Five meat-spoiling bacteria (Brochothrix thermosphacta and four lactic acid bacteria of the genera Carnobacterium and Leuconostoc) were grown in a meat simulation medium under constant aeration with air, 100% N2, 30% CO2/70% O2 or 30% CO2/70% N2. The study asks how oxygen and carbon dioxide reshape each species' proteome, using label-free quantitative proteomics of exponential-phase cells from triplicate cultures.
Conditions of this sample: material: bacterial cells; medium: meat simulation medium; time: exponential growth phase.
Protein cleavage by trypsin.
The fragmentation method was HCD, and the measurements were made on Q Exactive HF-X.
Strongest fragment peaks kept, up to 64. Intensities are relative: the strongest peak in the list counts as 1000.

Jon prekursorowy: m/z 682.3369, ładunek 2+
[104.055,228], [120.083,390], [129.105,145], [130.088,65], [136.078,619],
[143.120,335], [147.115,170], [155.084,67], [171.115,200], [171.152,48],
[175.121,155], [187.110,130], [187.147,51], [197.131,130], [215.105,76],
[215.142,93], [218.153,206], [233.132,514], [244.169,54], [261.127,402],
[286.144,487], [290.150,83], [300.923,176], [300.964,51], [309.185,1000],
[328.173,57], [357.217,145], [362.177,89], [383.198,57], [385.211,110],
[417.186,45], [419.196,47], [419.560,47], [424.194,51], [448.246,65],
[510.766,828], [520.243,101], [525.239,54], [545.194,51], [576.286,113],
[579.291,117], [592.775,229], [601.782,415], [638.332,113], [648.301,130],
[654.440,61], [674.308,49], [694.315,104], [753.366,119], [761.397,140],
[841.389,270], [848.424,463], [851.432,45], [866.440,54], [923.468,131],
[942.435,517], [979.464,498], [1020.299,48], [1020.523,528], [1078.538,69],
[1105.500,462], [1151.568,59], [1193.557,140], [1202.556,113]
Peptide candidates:
1) GIDVMSLQTEDR (high, 99%)
Modifications: none
Monoisotopic mass: 1362.6449 Da
Precursor error: +10.5 ppm
Explained intensity: 26%
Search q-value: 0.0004
Protein match: Pyridoxal 5'-phosphate synthase subunit PdxS (pdxS, A0A1D2KR74)
Location: 278-289
Measured neutral mass: 1362.659 Da
Residues whose order the peaks leave open: G1-I2
Annotation:
- imm M, 104.055
- a2, 143.120
- b2, 171.115
- y1, 175.121
- b3, 286.144
- y2, 290.150
- a4, 357.217
- b4, 385.211
- y3, 419.196
- y4, 520.243
- y5, 648.301
- y6, 761.397
- y7, 848.424
- y8, 979.464
- y9, 1078.538
- y10, 1193.557
Likely co-fragmented peptide: YPYTFDMTEAK/2 at m/z 683.32, with y1 147.115, y2 218.153, b2 261.127, b3 424.194, y4 448.246, b4 525.239, y5 579.291, y6 694.315, y7 841.389, y8 942.435, y9 1105.500, y10 1202.556